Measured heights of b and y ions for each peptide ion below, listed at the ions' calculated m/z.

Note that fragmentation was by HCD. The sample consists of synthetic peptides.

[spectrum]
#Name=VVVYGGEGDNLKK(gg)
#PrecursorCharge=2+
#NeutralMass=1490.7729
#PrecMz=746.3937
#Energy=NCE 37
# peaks
199.14,999 b(2)
261.16,160 y(1)
298.21,180 b(3)
389.25,440 y(2)
459.24,10 y(7)^2+
487.75,20 y(8)^2+
502.33,110 y(3)
597.79,20 y(10)^2+
616.38,120 y(4)
731.40,50 y(5)
788.43,140 y(6)
917.47,100 y(7)
974.49,140 y(8)
1031.51,340 y(9)
1194.57,220 y(10)
1293.64,70 y(11)

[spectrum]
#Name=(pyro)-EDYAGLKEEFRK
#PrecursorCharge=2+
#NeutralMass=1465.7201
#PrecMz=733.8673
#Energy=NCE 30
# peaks
147.11,60 y(1)
303.21,90 y(2)
390.13,519 b(3)
418.73,150 y(6)^2+
450.28,460 y(3)
461.17,619 b(4)
475.28,170 y(7)^2+
503.79,490 y(8)^2+
518.19,999 b(5)
539.31,360 y(9)^2+
579.32,320 y(4)
620.84,739 y(10)^2+
631.27,90 b(6)
660.81,320 b(11)^2+
708.37,979 y(5)
836.46,819 y(6)
888.41,120 b(8)
949.55,160 y(7)
1006.57,370 y(8)
1017.45,150 b(9)
1077.61,80 y(9)
1320.62,20 b(11)

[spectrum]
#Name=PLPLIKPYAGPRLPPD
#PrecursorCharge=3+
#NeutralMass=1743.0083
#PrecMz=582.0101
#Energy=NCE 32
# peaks
134.04,50 y(1)
211.14,999 b(2)
231.10,110 y(2)
308.20,30 b(3)
328.15,140 y(3)
534.36,20 b(5)
541.79,110 y(10)^2+
605.83,200 y(11)^2+
652.40,70 b(12)^2+
662.37,80 y(12)^2+
694.39,70 y(6)
708.94,40 b(13)^2+
718.92,80 y(13)^2+
751.41,120 y(7)
767.44,829 y(14)^2+
822.45,100 y(8)
823.99,40 y(15)^2+
922.58,20 b(8)
985.51,70 y(9)
1082.56,889 y(10)
1210.66,110 y(11)
1323.74,40 y(12)

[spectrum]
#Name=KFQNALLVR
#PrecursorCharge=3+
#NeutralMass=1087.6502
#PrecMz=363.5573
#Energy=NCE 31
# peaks
175.12,650 y(1)
194.14,36 y(3)^2+
259.64,24 b(4)^2+
274.19,301 y(2)
276.17,60 b(2)
387.27,999 y(3)
404.23,132 b(3)
500.36,349 y(4)
518.27,169 b(4)
571.39,24 y(5)
589.31,144 b(5)
702.39,24 b(6)

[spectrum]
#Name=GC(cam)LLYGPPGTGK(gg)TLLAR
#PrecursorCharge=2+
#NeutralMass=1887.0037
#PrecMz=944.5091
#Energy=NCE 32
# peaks
175.12,50 y(1)
218.06,320 b(2)
246.16,40 y(2)
331.14,480 b(3)
359.24,40 y(3)
444.23,90 b(4)
472.32,20 y(4)
564.33,140 y(10)^2+
573.37,40 y(5)
612.86,669 y(11)^2+
641.37,100 y(12)^2+
722.90,30 y(13)^2+
815.51,20 y(6)
872.53,60 y(7)
973.58,50 y(8)
1030.60,100 y(9)
1127.65,360 y(10)
1224.71,589 y(11)
1281.73,999 y(12)
1444.79,460 y(13)
1557.87,60 y(14)